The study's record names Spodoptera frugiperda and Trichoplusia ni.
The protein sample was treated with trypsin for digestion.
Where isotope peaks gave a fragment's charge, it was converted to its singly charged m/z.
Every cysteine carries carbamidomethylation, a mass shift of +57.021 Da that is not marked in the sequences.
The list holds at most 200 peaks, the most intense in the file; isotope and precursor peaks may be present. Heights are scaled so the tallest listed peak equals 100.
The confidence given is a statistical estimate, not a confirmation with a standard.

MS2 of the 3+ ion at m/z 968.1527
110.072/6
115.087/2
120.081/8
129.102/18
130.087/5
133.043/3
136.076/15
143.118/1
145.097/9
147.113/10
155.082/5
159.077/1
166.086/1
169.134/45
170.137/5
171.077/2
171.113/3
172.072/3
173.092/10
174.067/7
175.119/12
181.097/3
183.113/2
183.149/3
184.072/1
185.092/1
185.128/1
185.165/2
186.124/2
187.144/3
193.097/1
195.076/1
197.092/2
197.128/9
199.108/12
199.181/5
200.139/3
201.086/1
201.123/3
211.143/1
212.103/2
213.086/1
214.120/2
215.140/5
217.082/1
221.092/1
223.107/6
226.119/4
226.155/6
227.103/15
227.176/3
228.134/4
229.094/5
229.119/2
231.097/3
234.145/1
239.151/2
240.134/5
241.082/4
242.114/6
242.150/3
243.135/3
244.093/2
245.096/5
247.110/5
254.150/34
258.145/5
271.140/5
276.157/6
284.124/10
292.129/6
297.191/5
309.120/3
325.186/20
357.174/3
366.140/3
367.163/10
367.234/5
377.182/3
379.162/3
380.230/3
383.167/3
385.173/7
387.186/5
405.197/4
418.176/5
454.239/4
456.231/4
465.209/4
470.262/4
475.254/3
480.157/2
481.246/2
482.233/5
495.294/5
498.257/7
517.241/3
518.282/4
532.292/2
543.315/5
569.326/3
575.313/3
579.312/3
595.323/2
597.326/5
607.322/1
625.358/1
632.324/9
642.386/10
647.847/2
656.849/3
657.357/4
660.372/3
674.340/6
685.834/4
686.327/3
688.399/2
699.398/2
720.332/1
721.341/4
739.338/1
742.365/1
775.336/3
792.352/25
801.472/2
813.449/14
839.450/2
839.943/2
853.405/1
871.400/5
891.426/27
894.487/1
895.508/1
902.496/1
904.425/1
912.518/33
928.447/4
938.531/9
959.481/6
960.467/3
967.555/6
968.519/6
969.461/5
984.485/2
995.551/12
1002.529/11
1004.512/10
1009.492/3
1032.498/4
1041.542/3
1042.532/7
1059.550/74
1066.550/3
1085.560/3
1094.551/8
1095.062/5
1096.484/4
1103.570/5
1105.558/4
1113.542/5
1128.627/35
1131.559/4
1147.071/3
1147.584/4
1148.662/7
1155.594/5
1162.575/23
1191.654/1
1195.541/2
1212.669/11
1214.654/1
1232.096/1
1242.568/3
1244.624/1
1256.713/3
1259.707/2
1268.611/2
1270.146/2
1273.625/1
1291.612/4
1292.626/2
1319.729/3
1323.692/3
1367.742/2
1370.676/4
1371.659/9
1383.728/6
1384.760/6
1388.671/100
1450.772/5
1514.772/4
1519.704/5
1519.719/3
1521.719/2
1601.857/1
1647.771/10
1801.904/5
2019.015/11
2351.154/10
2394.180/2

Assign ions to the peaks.
  147.113 y1 +K
  276.157 y2 +E
  405.197 y3 +E
  518.282 y4 +L
  632.324 y5 +N
  792.352 y6 +C
  891.426 y7 +V
  1004.512 y8 +I
  1105.558 y9 +T
  1162.575 y10 +G
  1291.612 y11 +E
  1388.671 y12 +P
  1519.704 y13 +M
  1647.771 y15 +GA
  200.139 b2 +KA
  543.315 b5 +TLE
  642.386 b6 +V
  699.398 b7 +G
  813.449 b8 +N
  912.518 b9 +V
  1059.550 b10 +M(ox)
  656.849 b13++ +PVG
  1383.728 b14 +A
  1514.772 b15 +M
  129.102 y1-H2O
  130.087 y1-NH3
  258.145 y2-H2O
  387.186 y3-H2O
  775.336 y6-NH3
  1273.625 y11-H2O
  1370.676 y12-H2O
  1371.659 y12-NH3
  685.834 y12-H2O++
  686.327 y12-NH3++
  183.113 b2-NH3
  625.358 b6-NH3
  995.551 b10-CH4SO
  1041.542 b10-H2O
  1042.532 b10-NH3
  647.847 b13-H2O++
  1319.729 b14-CH4SO
  1450.772 b15-CH4SO
  145.097 internal-AT-CO
  155.082 internal-AT-H2O
  159.077 internal-GT
  169.134 internal-PV-CO
  172.072 internal-GN
  173.092 internal-AT
  186.124 internal-NV-CO
  187.144 internal-TL-CO
  197.128 internal-PV
  199.108 internal-PE-CO
  201.123 internal-EV-CO
  214.120 internal-NV
  215.140 internal-TL
  227.103 internal-PE
  228.134 internal-NL
  229.119 internal-EV
  243.135 internal-LE
  245.096 internal-M(ox)P
  247.110 internal-VM(ox)
  254.150 internal-PVG
  271.140 internal-VGN
  284.124 internal-PEG
  325.186 internal-PVGA
  357.174 internal-NLE
  385.173 internal-PEGT
  418.176 internal-GNVM(ox)
  456.231 internal-PVGAM
  498.257 internal-PEGTI
  597.326 internal-PEGTIV
  133.043 imm. C(cam)
  170.137 internal-PV-CO 13C

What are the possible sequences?
1. KATLEVGNVM(ox)PVGAMPEGTIVCNLEEK	almost certain

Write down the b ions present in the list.
b2, b5, b6, b7, b8, b9, b10, b13, b14 and b15.

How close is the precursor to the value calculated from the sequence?
Error in ppm: +2.6 (calculated m/z 968.1501).